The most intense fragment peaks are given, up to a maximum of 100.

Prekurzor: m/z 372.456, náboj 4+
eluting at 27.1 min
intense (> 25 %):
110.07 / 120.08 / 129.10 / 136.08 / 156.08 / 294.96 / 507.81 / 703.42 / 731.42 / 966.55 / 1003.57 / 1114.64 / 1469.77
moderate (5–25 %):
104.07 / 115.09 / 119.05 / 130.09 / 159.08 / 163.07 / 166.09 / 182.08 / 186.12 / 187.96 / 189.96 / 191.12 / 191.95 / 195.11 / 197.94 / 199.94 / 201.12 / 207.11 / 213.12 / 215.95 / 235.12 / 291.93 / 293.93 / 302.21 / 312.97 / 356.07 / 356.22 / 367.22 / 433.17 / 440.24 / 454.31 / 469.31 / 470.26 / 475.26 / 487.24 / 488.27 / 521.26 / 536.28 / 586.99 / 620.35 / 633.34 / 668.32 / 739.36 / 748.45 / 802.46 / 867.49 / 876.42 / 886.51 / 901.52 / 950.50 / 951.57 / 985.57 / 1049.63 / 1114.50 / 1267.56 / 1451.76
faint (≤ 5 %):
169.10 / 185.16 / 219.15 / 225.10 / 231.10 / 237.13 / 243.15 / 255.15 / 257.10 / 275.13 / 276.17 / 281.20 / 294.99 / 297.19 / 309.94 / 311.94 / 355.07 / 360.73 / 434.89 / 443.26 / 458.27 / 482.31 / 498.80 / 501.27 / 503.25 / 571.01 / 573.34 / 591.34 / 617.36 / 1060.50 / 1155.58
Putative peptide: KGKLSPHAFKTESG [near certain, 99%]
Modifications: none | Elemental formula: C66H107N19O20 | Calculated mass: 1485.7940 Da | Explained intensity: 24% | Backbone bonds with an ion: 8 of 13 | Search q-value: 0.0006 | Source protein: Trans-Golgi network integral membrane protein 2 (TGOLN2, O43493) | Residues: 286-299 | Organism: Homo sapiens | Order taken from the database: K1-G2, K3-L4, K10-E12, S13-G14
Fragment ions:
- 110.07: immonium H
- 120.08: immonium F
- 163.07: y2
- 169.10: b2-NH3
- 186.12: b2
- 297.19: b3-NH3
- 475.26: b9-NH3^2+
- 487.24: y9^2+
- 503.25: y5-H2O
- 521.26: y5
- 668.32: y6
- 731.42: b7-NH3
- 739.36: y7
- 748.45: b7
- 802.46: b8-NH3
- 876.42: y8
- 966.55: b9
- 1060.50: y10
- 1155.58: y11-H2O

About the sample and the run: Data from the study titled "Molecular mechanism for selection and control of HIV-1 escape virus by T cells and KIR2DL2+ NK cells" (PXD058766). Organisms in this study: Homo sapiens and Human immunodeficiency virus 1. Recorded for this sample: strain: CD4.221-C*12:02; material: B lymphoblastoid cells; treatment: HIV-1 NL4-3 PolV472A infection; genotype: virus Pol V472A mutant; time: 3 days post infection; extract: HLA class I peptides (W6/32 immunoprecipitation); fraction: even fraction pool. Enzyme field: none; sample not digested. Analysis was carried out on Q Exactive HF.